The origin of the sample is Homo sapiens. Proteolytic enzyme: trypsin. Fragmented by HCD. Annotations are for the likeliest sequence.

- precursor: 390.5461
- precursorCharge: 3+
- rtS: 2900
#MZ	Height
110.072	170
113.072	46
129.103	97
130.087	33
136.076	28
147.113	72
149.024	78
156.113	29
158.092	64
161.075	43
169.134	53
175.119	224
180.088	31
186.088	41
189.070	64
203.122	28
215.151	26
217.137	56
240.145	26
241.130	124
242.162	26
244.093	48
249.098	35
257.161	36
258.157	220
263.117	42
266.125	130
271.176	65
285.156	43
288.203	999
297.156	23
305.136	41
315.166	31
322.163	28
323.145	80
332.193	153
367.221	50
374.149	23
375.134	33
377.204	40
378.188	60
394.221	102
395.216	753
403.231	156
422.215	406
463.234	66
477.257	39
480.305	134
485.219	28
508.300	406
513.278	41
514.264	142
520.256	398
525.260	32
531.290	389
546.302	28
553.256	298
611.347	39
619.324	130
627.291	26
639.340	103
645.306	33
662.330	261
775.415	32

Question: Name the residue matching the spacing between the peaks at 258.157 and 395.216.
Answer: They sit 137.059 apart, and that matches histidine (H) (residue mass 137.059).

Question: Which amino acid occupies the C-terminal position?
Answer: It is arginine (R).

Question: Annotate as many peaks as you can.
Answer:
175.12: y1
288.20: y2
403.23: y3
531.29: y4
662.33: y5
775.42: y6
258.16: b2
395.22: b3
508.30: b4
639.34: b5
158.09: y1-NH3
271.18: y2-NH3
513.28: y4-H2O
514.26: y4-NH3
645.31: y5-NH3
240.15: b2-H2O
241.13: b2-NH3
377.20: b3-H2O
378.19: b3-NH3
367.22: a3
480.31: a4
611.35: a5
244.09: QD internal
375.13: MQD internal
110.07: immonium H

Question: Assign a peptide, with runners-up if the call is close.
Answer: TRHLMQDLR
Confidence in the match: confident
Could also be: none

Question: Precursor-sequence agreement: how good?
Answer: We calculate m/z 390.5451, so the error is +2.5 ppm.

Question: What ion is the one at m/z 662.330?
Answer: The peak at m/z 662.330 is y5: the last 5 residues (MQDLR), charge 1+.

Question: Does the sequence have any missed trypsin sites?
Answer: 1 missed: after R2.